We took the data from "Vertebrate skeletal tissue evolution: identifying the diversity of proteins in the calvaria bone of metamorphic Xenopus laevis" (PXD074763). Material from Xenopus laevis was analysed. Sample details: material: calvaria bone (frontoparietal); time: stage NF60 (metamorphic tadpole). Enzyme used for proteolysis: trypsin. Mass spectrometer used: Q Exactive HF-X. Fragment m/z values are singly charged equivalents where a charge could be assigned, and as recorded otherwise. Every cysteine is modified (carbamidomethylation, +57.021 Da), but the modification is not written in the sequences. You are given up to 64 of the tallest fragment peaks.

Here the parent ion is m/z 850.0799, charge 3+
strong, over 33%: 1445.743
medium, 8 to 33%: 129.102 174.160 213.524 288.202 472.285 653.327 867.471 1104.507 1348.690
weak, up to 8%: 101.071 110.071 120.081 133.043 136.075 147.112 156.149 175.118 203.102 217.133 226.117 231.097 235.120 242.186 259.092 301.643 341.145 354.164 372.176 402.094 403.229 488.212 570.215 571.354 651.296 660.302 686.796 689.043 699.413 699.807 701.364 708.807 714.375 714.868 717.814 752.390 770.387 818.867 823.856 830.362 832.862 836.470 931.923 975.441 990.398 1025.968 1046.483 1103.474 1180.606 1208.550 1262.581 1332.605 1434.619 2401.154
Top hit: FPQDNDLCIPPATNEHQVPVTR - confident, 99%
Chemical formula: C110H170N32O36S
Precursor mass error: +0.1 ppm
Bond coverage: 12 of 21
Protein match: Secreted frizzled-related protein 2 (sfrp2.S, Q7ZXM6)
Location: 148-169
Taxon: Xenopus laevis
Neutral mass: 2547.218 Da
Interpreted peaks:
m/z 1445.743: y13
m/z 1348.690: y12
m/z 472.285: y4
m/z 175.118: y1
m/z 2401.154: y21
m/z 836.470: y7
m/z 699.413: y6
m/z 133.043: immonium C(cam)
m/z 120.081: immonium F
m/z 714.868: y13-17^2+
m/z 226.117: internal PQ
m/z 570.215: internal PQDND
m/z 341.145: internal PQD
m/z 101.071: immonium Q
m/z 110.071: immonium H
m/z 571.354: y5
m/z 990.398: b8
m/z 488.212: b4
m/z 714.375: y13-18^2+
m/z 1103.474: b9
m/z 217.133: a2
m/z 830.362: b7
m/z 1180.606: y10